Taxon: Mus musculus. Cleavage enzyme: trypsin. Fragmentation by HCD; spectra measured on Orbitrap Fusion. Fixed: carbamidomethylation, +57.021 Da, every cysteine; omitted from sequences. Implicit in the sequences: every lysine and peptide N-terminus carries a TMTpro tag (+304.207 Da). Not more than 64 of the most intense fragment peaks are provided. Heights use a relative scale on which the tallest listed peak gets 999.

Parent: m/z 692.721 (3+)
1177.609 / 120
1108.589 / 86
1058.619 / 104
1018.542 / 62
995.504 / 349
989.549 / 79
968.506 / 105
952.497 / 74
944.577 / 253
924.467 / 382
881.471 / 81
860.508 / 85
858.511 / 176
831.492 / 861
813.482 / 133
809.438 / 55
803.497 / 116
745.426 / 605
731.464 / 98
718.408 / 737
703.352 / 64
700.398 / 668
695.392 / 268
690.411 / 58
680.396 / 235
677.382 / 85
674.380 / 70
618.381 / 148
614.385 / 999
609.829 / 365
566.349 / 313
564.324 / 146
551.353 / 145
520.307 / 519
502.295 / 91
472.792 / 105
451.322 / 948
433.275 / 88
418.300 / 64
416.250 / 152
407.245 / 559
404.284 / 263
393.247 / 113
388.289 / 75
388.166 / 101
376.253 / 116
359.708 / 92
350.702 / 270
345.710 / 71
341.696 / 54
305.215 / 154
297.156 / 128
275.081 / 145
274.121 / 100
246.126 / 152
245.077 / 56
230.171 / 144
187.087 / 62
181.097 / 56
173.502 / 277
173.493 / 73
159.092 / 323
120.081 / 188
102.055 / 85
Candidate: AGSPTLLNCLMYK
Confidence: confident
PTMs: only the fixed ones | Elemental formula: C80[13C]14H156N18[15N]4O25S2 | Calculated mass: 2075.1404 Da | Share of listed intensity explained: 52% | Bonds covered: 11 of 12 | Protein match: Dolichyl-diphosphooligosaccharide--protein glycosyltransferase subunit STT3B (Stt3b, Q3TDQ1) | Residues: 704-716 | Measured neutral mass: 2075.141 Da
Fragment matches:
  246.126 internal CL-CO
  274.121 internal CL
  275.081 internal NC
  305.215 intact tag
  376.253 b1
  388.166 internal LNC
  433.275 b2
  451.322 y1
  502.295 b3-H2O
  520.307 b3
  614.385 y2
  690.411 a5
  700.398 b5-H2O
  718.408 b5
  745.426 y3
  803.497 a6
  813.482 b6-H2O
  831.492 b6
  858.511 y4
  944.577 b7
  1018.542 y5
  1058.619 b8
Probably co-isolated: VFEEDALSWEDK (3+, m/z 692.70): b2 551.353, y2 566.349, b3 680.396, y3 695.392, b4 809.438, y4 881.471, b5 924.467, y5 968.506, b6 995.504, b7 1108.589